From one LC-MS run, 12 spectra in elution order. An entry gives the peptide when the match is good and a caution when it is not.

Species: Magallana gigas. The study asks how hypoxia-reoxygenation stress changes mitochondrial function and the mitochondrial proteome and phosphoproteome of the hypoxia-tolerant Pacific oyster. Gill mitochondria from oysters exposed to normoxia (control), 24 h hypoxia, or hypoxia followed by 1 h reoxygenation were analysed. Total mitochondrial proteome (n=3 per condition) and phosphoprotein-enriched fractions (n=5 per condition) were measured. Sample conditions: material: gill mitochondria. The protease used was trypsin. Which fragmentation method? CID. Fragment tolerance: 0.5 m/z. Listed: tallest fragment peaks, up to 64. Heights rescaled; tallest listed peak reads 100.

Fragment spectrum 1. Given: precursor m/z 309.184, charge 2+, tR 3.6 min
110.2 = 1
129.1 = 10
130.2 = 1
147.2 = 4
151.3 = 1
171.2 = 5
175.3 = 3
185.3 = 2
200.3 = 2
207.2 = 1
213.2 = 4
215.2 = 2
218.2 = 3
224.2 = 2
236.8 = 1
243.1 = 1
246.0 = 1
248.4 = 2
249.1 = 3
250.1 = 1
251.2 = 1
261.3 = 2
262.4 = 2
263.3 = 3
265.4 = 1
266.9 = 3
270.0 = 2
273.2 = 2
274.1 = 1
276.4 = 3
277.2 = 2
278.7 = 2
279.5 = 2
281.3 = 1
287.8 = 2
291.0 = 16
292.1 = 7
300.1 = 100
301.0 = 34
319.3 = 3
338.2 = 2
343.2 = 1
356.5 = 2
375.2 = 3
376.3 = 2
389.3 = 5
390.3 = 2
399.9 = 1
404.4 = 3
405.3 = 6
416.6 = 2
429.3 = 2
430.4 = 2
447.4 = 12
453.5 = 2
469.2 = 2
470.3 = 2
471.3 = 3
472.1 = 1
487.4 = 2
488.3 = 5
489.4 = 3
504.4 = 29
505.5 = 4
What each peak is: nothing assigned
Interpretation: no confident match

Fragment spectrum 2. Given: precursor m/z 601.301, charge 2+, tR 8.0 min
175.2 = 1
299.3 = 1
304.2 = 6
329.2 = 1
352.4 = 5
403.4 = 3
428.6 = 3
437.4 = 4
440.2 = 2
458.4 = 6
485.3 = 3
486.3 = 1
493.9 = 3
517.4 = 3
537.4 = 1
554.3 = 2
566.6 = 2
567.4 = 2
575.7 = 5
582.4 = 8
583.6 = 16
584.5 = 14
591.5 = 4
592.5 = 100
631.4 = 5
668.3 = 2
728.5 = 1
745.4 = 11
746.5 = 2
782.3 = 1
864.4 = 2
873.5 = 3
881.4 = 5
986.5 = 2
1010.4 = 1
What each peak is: 175.2 [y1 +R]; 304.2 [y2 +E]; 403.4 [y3 +V]; 517.4 [y4 +N]; 631.4 [y5 +N]; 745.4 [y6 +N]; 873.5 [y7 +Q]; 437.4 [y7 2+]; 493.9 [y8 2+ +L]; 329.2 [b3 +QSL]; 554.3 [b5-NH3]; 668.3 [b6-NH3]; 881.4 [b8-NH3]; 592.5 [precursor-H2O 2+]; 746.5 [y6 M+1]
Interpretation: QSLQNNNVER (almost certain, 99%)

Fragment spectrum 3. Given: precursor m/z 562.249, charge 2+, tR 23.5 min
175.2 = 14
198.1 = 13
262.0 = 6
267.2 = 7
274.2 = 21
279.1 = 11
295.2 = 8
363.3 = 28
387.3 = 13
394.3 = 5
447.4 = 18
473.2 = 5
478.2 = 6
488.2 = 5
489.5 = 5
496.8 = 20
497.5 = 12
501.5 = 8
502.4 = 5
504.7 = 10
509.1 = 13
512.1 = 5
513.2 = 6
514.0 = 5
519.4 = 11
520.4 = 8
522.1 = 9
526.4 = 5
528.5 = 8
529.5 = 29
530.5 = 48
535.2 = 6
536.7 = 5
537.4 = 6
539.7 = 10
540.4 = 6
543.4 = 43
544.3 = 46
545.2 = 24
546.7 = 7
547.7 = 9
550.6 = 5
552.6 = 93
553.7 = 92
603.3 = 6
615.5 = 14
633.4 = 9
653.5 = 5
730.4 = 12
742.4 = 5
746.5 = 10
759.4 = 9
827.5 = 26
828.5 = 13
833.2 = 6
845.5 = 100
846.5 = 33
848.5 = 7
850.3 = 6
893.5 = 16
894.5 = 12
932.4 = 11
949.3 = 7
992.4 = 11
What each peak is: 175.2 [y1 +R]; 274.2 [y2 +V]; 387.3 [y3 +L]; 501.5 [y4 +N]; 615.5 [y5 +N]; 730.4 [y6 +D]; 845.5 [y7 +D]; 992.4 [y8 +M(ox)]; 496.8 [y8 2+]; 279.1 [b2 +MM(ox)]; 394.3 [b3 +D]; 509.1 [b4 +D]; 850.3 [b7 +NNL]; 827.5 [y7-H2O]; 932.4 [b8-NH3]; 846.5 [y7 M+1]
Interpretation: MM(ox)DDNNLVR (almost certain, 98%)

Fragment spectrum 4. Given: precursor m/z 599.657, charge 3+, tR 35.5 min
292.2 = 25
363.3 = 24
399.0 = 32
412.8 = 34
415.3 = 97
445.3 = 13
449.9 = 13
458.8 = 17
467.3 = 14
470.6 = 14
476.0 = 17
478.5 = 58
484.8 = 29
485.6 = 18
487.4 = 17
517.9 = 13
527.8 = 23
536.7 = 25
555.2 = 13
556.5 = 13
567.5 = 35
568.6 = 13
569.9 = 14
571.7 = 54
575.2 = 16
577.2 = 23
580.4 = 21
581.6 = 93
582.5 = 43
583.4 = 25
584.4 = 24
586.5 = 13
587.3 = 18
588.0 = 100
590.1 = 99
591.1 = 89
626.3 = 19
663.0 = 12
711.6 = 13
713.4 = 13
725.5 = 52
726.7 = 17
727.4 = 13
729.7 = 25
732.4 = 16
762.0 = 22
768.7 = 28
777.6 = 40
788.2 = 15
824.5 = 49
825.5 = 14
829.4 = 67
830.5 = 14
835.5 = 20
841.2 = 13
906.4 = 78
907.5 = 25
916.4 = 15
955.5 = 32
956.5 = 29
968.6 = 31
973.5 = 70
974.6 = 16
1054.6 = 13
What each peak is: 732.4 [y7]; 829.4 [y8 +P]; 415.3 [y8 2+]; 916.4 [y9 +S]; 458.8 [y9 2+]; 973.5 [y10 +G]; 487.4 [y10 2+]; 536.7 [y11 2+ +V]; 586.5 [y12 2+ +V]; 725.5 [b6]; 363.3 [b6 2+]; 824.5 [b7 +V]; 412.8 [b7 2+]; 968.6 [b9 +GS]; 484.8 [b9 2+]; 777.6 [b15 2+]; 587.3 [y6-NH3]; 726.7 [b6 M+1]; 825.5 [b7 M+1]; 830.5 [y8 M+1]; 974.6 [y10 M+1]
Interpretation: IDRLQVVGSPQDGSTPK (almost certain, 99%)

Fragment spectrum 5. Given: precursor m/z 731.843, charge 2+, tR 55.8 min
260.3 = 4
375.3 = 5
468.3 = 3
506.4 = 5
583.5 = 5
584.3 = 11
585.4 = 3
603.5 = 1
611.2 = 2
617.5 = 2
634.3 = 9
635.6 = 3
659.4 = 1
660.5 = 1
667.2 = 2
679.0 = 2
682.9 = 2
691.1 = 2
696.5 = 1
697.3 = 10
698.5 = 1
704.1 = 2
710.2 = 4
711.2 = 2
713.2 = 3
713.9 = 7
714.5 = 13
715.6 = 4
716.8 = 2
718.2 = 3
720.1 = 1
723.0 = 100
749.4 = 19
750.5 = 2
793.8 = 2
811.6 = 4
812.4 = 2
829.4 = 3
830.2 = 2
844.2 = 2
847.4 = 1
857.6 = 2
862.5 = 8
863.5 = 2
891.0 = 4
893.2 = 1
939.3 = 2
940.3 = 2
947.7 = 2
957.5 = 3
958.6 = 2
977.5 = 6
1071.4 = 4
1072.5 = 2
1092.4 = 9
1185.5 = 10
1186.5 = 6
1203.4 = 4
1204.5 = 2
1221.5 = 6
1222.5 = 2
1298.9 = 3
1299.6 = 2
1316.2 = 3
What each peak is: 260.3 [y2 +IK]; 506.4 [y4 +MD]; 634.3 [y5 +Q]; 749.4 [y6 +D]; 862.5 [y7 +L]; 977.5 [y8 +D]; 1092.4 [y9 +D]; 1221.5 [y10 +E]; 714.5 [b6]; 829.4 [b7 +D]; 957.5 [b8 +Q]; 468.3 [b4-H2O]; 584.3 [b5-NH3]; 697.3 [b6-NH3]; 1071.4 [b9-NH3]; 1185.5 [b10-H2O]; 1299.6 [b11-NH3]; 723.0 [precursor-H2O 2+]; 585.4 [b5-NH3 M+1]; 698.5 [b6-NH3 M+1]; 715.6 [b6 M+1]; 750.5 [y6 M+1]; 830.2 [b7 M+1]; 863.5 [y7 M+1]; 1072.5 [b9-NH3 M+1]; 1222.5 [y10 M+1]
Interpretation: QLEDDLDQMDIK (almost certain, 99%)

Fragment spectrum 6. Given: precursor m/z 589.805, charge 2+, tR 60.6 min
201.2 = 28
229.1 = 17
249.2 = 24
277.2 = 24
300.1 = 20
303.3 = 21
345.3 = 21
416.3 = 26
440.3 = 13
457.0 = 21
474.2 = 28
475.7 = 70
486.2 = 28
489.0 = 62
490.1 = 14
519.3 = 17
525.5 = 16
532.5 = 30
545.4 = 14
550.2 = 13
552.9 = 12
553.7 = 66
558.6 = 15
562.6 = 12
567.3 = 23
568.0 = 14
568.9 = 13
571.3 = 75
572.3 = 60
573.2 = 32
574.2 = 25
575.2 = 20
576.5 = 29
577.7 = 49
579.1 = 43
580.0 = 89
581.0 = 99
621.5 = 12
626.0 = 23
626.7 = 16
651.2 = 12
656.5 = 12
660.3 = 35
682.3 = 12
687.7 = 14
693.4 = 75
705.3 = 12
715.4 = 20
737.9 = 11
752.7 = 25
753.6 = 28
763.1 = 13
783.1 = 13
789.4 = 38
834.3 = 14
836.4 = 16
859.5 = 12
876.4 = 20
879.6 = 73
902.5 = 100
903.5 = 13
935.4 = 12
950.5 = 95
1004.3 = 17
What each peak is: 303.3 [y2 +QR]; 416.3 [y3 +L]; 693.4 [y5 +NY]; 879.6 [y6 +W]; 440.3 [y6 2+]; 950.5 [y7 +A]; 475.7 [y7 2+]; 532.5 [y8 2+ +I]; 229.1 [b2 +DI]; 300.1 [b3 +A]; 486.2 [b4 +W]; 876.4 [b7 +NYL]; 859.5 [b7-NH3]; 201.2 [a2]; 581.0 [precursor-H2O 2+]
Interpretation: DIAWNYLQR (almost certain, 99%)

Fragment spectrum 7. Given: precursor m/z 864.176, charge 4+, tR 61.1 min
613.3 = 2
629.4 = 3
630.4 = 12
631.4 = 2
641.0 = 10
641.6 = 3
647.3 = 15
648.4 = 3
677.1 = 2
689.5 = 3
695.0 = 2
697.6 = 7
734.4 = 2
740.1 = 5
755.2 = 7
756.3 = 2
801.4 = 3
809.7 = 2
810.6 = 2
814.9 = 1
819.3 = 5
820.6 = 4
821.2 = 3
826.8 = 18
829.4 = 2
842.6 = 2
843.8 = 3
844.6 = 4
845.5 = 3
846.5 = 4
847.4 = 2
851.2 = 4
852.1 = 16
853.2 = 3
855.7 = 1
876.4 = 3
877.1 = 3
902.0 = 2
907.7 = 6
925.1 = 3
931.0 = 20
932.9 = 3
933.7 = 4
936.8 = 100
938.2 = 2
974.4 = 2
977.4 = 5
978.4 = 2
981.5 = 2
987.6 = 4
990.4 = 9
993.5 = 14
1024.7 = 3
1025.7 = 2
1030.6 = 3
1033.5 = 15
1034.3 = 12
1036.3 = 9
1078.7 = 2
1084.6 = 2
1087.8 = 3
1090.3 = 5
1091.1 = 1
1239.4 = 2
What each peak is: 641.0 [y11 2+]; 876.4 [y15 2+]; 990.4 [y17 2+ +NL]; 1033.5 [y18 2+ +S]; 826.8 [y22 3+]; 936.8 [y25 3+ +SQD]; 993.5 [y27 3+ +GL]; 1036.3 [y28 3+ +Q]; 647.3 [b6]; 977.4 [b9 +SQD]; 852.1 [b16 2+]; 630.4 [b6-NH3]; 631.4 [b6-NH3 M+1]; 648.4 [b6 M+1]; 978.4 [b9 M+1]
Interpretation: GQYQGLSQDPNSLSNLDQDLPNNM(ox)IHQVAIK (almost certain, 98%)

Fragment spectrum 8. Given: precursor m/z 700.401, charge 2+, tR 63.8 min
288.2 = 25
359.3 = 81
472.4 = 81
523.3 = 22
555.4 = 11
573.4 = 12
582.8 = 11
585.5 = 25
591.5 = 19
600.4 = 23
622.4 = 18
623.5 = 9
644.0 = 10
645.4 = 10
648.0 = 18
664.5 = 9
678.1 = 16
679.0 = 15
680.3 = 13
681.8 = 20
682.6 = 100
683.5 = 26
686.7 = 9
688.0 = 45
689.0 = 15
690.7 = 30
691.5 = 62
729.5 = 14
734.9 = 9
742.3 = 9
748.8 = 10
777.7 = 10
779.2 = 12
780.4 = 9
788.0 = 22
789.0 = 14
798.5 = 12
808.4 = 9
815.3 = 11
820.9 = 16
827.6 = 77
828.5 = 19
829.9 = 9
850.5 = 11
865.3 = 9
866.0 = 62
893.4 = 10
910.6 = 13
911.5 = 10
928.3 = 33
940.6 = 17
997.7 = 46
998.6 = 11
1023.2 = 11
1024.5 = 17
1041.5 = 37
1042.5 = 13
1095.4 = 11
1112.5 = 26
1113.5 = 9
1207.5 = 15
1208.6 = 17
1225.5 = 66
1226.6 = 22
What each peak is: nothing assigned
Interpretation: no reliable match

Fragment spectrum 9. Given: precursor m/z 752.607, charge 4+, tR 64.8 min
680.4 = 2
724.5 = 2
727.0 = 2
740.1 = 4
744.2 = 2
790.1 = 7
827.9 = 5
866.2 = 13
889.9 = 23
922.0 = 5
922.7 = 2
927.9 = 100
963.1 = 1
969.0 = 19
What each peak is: 866.2 [y21 3+]; 889.9 [y22 3+ +A]; 927.9 [y23 3+ +N]; 740.1 [b13-H2O 2+]
Interpretation: NLNADIDTLREQLEEEQESKSDM(ox)QR (about even, 60%)

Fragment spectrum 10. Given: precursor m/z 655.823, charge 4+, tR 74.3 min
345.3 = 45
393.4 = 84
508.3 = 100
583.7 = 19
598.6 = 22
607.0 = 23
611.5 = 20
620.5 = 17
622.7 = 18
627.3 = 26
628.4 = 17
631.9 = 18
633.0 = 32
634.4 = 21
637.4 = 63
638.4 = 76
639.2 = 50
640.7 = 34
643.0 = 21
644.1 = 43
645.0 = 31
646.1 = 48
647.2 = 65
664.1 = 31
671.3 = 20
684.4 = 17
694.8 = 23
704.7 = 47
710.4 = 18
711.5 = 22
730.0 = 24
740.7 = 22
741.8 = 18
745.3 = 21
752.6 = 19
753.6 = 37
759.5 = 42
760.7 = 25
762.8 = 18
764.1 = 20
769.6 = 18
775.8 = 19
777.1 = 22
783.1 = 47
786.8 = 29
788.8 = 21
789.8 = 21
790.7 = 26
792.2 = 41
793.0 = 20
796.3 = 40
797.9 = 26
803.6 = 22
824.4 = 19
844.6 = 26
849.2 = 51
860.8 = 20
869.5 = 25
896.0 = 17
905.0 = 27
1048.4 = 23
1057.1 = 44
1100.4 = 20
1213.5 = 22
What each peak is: 345.3 [y3 +AVR]; 508.3 [y4 +Y]; 637.4 [y5 +E]; 704.7 [y12 2+]; 796.3 [y14 2+ +AL]; 860.8 [y15 2+ +E]; 1100.4 [b11]; 1213.5 [b12 +L]; 664.1 [b13 2+ +I]; 849.2 [b16 2+ +QEI]; 1057.1 [b20 2+]
Interpretation: VISPSGTEEEALIQEIDDGEYAVR (highly likely, 90%)

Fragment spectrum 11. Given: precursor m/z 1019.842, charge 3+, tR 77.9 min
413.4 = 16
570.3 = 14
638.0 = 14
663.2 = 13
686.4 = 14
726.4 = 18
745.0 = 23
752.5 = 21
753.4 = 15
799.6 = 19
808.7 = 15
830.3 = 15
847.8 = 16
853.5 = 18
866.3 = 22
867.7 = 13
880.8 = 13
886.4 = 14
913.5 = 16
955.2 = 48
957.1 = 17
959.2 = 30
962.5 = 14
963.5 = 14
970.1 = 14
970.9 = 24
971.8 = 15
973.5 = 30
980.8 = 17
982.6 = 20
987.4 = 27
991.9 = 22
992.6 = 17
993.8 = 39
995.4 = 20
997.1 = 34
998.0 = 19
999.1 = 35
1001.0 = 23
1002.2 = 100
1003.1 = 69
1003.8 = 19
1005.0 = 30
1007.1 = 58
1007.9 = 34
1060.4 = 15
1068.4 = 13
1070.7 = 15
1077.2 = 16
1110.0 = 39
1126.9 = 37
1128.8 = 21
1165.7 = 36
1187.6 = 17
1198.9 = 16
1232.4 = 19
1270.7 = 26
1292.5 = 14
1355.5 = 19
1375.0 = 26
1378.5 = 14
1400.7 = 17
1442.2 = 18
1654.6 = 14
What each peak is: nothing assigned
Interpretation: no peptide assigned

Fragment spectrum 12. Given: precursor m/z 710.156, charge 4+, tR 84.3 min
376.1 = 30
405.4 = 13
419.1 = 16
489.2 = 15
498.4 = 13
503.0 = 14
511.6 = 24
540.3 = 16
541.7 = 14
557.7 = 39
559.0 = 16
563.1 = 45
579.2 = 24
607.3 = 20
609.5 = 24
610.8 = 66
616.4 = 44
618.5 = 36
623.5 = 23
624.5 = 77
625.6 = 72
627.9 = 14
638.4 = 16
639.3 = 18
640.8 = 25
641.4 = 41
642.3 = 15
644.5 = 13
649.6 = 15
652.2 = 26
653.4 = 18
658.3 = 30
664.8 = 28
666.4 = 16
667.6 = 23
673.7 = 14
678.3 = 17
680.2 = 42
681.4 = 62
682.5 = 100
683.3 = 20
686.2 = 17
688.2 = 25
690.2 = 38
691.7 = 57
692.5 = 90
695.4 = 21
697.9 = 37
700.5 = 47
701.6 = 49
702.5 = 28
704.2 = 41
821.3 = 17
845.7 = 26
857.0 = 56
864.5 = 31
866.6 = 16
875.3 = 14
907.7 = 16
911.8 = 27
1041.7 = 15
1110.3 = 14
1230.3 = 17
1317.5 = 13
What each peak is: nothing assigned
Interpretation: unknown